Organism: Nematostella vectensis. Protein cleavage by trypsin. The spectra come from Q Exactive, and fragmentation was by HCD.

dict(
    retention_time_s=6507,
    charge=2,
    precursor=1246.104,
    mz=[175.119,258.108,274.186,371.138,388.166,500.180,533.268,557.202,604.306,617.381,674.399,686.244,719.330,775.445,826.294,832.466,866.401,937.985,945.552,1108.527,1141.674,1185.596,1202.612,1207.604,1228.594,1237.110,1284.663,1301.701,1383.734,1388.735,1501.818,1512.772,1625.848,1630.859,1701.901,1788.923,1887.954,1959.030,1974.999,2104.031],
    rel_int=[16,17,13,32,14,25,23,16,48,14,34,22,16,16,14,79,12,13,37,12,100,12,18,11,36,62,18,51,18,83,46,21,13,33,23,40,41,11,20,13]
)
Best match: QMQEGESAELSC[Carbamidomethyl]PVLGTGPFVVR [almost certain]
Theoretical neutral mass: 2490.1883 Da; Backbone bonds with an ion: 16 of 22; From protein: Perlecan-like protein (NEMVEDRAFT_v1g213715, A7SKK7); Organism: Nematostella vectensis; Observed mass: 2490.193 Da; Residues whose order the peaks leave open: Q1-Q3, G5-E6, P13-V14, P19-V21
Interpreted peaks:
175.119  y1
258.108  int. QE
274.186  y2
371.138  b3-NH3
388.166  b3
500.180  b4-NH3
557.202  b5-NH3
617.381  y5
674.399  y6
686.244  b6-NH3
775.445  y7
832.466  y8
945.552  y9
1141.674  y11
1237.110  p-H2O^2+
1284.663  y12-NH3
1301.701  y12
1388.735  y13
1501.818  y14
1630.859  y15
1701.901  y16
1788.923  y17
1974.999  y19
2104.031  y20